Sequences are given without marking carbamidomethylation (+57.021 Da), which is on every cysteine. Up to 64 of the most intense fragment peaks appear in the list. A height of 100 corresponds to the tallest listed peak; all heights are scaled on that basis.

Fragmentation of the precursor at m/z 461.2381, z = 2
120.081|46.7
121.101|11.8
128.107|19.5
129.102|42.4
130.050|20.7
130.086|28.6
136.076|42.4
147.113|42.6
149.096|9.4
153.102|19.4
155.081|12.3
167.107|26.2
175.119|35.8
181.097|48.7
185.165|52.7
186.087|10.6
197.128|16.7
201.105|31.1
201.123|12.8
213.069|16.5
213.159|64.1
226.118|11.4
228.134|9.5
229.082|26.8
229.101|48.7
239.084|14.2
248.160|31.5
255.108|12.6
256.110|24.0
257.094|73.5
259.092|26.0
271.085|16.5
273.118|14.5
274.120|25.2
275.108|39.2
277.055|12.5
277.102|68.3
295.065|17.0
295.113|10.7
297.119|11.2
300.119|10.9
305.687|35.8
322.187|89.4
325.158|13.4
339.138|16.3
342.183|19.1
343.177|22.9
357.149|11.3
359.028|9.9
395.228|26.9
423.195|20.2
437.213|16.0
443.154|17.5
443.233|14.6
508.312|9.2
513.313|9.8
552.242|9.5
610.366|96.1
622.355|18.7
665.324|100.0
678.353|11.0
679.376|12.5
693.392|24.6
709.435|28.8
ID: (+42.01)-GEANIFTK (85%)
Modified residues: acetylation on the N-terminus; Elemental formula: C41H64N10O14; Theoretical neutral mass: 920.4603 Da; Intensity explained: 18%; Backbone bonds with an ion: 6 of 7; Species: Homo sapiens; Residues the ladder does not order: G1-E2
Assignments: 147.113 = y1, 248.160 = y2, 395.228 = y3, 508.312 = y4, 622.355 = y5, 693.392 = y6, 229.082 = b2, 300.119 = b3, 129.102 = y1-H2O, 130.086 = y1-NH3, 120.081 = imm. F

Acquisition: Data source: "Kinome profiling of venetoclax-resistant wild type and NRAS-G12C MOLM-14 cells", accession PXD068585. Species: Homo sapiens. The study asks how acute myeloid leukemia cells become resistant to venetoclax and gilteritinib, with RAS pathway stimulation as the suspected cause. Kinome profiling by multiplexed kinase inhibitor bead enrichment compared MOLM-14 cells with wild type or G12C-mutant NRAS, either treatment-naive or venetoclax resistant. Conditions of this sample: strain: MOLM-14; material: cells; genotype: NRAS G12C; extract: multiplexed kinase inhibitor bead enrichment. Cleaved with trypsin. Recorded with HCD fragmentation (instrument: Q Exactive HF).